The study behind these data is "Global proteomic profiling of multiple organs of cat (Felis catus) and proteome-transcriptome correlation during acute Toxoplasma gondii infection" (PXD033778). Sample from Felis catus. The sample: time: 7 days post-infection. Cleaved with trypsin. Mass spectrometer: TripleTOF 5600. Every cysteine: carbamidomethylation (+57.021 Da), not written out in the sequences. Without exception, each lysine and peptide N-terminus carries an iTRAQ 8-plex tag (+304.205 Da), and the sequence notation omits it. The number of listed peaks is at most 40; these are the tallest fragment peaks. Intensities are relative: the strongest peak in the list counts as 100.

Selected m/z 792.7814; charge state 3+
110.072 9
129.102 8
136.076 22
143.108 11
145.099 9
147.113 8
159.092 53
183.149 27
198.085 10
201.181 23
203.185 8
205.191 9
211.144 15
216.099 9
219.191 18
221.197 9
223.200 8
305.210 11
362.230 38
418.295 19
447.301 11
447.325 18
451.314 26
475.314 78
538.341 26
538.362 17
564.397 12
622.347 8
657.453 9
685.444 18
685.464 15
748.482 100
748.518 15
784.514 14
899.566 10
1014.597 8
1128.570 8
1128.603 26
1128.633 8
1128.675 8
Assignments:
| m/z | ion |
|---|---|
| 451.314 | y1 +K |
| 538.341 | y2 +S |
| 748.482 | y4 +PI |
| 362.230 | b1 +G |
| 475.314 | b2 +L |
| 685.464 | b4 +PL |
| 784.514 | b5 +V |
| 899.566 | b6 +D |
| 1014.597 | b7 +D |
| 1128.633 | b9 +GG |
| 447.325 | a2 |
| 657.453 | a4 |
| 183.149 | LP-CO internal |
| 211.144 | LP internal |
| 159.092 | W immonium |
| 305.210 | cleaved tag |
Potential peptides:
- GLPLVDDGGWNTVPISK | very high
Precursor error: -3.6 ppm | Share of listed intensity explained: 60% | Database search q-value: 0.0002 | Observed mass: 2375.322 Da | Residues whose order the peaks leave open: P3-L4, W10-V13, P14-I15